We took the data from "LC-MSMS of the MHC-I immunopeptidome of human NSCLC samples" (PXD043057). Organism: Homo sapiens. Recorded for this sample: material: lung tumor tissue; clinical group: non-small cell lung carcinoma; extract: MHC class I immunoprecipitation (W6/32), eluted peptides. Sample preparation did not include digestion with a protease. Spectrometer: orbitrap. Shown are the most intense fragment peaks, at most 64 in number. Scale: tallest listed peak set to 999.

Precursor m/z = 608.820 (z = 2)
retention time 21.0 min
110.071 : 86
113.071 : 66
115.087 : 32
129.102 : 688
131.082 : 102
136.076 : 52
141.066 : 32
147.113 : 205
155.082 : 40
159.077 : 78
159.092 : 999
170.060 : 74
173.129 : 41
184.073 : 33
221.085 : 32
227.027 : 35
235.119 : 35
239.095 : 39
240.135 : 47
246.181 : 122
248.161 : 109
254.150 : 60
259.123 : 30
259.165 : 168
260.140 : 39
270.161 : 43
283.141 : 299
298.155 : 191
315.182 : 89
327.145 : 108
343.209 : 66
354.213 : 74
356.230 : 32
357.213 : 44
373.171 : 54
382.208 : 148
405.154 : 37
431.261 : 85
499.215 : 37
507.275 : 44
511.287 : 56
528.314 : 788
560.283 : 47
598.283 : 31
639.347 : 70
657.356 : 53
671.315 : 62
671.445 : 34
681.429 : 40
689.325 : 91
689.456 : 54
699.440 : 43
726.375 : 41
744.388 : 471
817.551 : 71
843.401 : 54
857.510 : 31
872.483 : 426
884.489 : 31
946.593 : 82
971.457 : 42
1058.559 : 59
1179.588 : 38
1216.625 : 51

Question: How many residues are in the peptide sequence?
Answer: 11 residues long.

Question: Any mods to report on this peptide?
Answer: Nope.

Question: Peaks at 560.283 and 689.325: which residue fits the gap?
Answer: The peaks are 129.042 apart, matching glutamate (E) with residue mass 129.043.

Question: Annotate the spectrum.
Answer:
y1-H2O: 129.102
a2: 131.082
b2-H2O: 141.066
y1: 147.113
internal PG: 155.082
b2: 159.077
imm. W: 159.092
y2: 246.181
internal PGQ: 283.141
internal WK: 315.182
b3-H2O: 327.145
y3-H2O: 356.230
y3-NH3: 357.213
internal PGQV: 382.208
y4: 431.261
y5-NH3: 511.287
y5: 528.314
b5: 560.283
y6-H2O: 639.347
y6: 657.356
b6-H2O: 671.315
b6: 689.325
y7-H2O: 726.375
y7: 744.388
b8: 843.401
y8: 872.483
b9: 971.457
y9: 1058.559
precursor: 1216.625

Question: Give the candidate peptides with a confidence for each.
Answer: GTWKSEPGQVK (99%)
Probably mixed in: GTIEKSKLITK, 2+, precursor 609.38. Ions: y2 248.161, y6 689.456, y7 817.551, b8 857.510, y8 946.593